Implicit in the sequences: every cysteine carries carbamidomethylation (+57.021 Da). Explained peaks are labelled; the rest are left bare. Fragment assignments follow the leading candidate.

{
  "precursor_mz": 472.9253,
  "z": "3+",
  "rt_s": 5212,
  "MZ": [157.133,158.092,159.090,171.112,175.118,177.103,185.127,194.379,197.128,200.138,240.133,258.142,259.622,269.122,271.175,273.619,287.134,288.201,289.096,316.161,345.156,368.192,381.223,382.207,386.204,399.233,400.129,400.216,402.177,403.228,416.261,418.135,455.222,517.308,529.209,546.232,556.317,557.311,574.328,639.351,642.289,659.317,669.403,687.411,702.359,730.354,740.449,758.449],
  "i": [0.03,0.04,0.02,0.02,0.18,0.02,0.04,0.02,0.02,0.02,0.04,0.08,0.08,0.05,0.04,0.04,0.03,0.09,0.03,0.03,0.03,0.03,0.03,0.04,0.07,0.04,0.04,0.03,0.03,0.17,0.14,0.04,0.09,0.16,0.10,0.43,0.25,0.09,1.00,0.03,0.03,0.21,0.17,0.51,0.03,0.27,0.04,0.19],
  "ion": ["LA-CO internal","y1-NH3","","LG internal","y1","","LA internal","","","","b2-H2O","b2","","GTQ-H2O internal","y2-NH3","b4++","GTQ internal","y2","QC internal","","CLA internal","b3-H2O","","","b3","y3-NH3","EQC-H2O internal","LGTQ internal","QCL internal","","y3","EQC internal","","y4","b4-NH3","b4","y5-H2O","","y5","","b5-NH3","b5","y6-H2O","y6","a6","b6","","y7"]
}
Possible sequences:
  KEQCLALGTQLR, probability 99%
Modifications: only the fixed ones; Calculated monoisotopic mass: 1415.7555 Da; Matched intensity: 86%; Order not fixed by the main ion series: K1-E2

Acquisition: Conditions of this sample: organism: Trichodesmium; material: colonies of mixed morphology; setting: open ocean surface, subtropical Atlantic; extract: SDS protein extract, tryptic digest. Proteolysis: trypsin. Spectrometer: Q Exactive HF.